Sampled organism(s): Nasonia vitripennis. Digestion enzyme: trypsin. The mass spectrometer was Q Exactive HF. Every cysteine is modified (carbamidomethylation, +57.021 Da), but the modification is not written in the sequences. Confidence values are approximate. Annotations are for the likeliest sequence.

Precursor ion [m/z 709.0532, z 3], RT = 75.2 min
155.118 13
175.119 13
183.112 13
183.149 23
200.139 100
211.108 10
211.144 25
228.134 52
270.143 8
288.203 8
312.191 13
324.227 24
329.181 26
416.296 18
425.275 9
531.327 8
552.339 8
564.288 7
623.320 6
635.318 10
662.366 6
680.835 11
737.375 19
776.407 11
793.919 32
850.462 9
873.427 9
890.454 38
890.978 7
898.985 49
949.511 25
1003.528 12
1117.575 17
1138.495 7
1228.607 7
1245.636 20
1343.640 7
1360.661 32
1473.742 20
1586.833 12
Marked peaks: 175.119 is y1+; 288.203 is y2+; 416.296 is y3+; 531.327 is y4+; 662.366 is y5+; 776.407 is y6+; 890.454 is y7+; 1003.528 is y8+; 1117.575 is y9+; 1245.636 is y10+; 623.320 is y10++; 1360.661 is y11+; 680.835 is y11++; 1473.742 is y12+; 737.375 is y12++; 1586.833 is y13+; 793.919 is y13++; 850.462 is y14++; 898.985 is y15++; 949.511 is y16++; 228.134 is b2+; 329.181 is b3+; 873.427 is y7-NH3+; 1228.607 is y10-NH3+; 1343.640 is y11-NH3+; 211.108 is b2-NH3+; 200.139 is a2+; 183.149 is internal PI-CO; 211.144 is internal PI; 312.191 is internal ITP; 324.227 is internal PIL; 425.275 is internal ITPI; 552.339 is internal PILLD
Interpretation: NITPILLDQNINNMDKLR
Confidence: confident
Alternatives: none close
PTMs: none
Elemental formula: C91H157N27O29S
Theoretical neutral mass: 2124.1361 Da
Share of listed intensity explained: 91%
Protein: Protein ROP (100119538, A0A7M7LJ98)
Species: Nasonia vitripennis
Order taken from the database: N1-I2